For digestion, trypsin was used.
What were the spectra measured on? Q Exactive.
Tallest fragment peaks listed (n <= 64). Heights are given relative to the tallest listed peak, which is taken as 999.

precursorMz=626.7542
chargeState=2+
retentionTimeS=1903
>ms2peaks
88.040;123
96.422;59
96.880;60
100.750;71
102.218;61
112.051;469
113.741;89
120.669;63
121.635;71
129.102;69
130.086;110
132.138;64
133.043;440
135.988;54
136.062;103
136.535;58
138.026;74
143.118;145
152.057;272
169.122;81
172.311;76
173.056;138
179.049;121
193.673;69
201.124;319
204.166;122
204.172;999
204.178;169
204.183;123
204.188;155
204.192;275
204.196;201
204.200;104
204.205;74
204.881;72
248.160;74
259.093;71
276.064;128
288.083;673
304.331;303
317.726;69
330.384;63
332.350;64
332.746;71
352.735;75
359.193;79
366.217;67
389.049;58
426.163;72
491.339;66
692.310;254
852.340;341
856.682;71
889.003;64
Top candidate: DGDLC[+57.0215]DAEETK
P(correct): 99%
Other candidates: nothing close
Molecular formula: C48H77N13O24S; Calculated mass: 1251.4925 Da; Precursor error: +1.1 ppm; Bonds covered: 5 of 10; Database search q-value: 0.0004; Measured neutral mass: 1251.494 Da
Matched peaks: 248.160 y2 +TK; 692.310 y6; 852.340 y7 +C[+57.0215]; 173.056 b2 +DG; 288.083 b3 +D; 129.102 y1-H2O; 130.086 y1-NH3; 359.193 y3-H2O; 88.040 a1; 133.043 immonium C(cam)